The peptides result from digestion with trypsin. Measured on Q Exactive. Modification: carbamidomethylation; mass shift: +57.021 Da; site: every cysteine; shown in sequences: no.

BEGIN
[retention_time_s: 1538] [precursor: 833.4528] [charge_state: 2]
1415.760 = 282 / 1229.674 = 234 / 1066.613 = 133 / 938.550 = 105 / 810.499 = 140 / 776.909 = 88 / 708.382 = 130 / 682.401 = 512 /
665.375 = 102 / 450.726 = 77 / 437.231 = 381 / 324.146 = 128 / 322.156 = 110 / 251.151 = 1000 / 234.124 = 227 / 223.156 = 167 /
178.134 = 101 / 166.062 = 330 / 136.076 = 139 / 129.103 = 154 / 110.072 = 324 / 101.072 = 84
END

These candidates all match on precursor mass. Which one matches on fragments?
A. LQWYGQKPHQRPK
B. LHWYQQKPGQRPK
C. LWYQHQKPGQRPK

Pick B, LHWYQQKPGQRPK. The b and y ion matches total 2 for A, 10 for B and 4 for C.

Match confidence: 0.99
Peak labels: immonium Q 101.072; immonium H 110.072; y1-H2O 129.103; immonium Y 136.076; a2 223.156; b2 251.151; int. HW 324.146; b3 437.231; y6-NH3 665.375; y6 682.401; y11^2+ 708.382; y12^2+ 776.909; y7 810.499; y8 938.550; y9 1066.613; y10 1229.674; y11 1415.760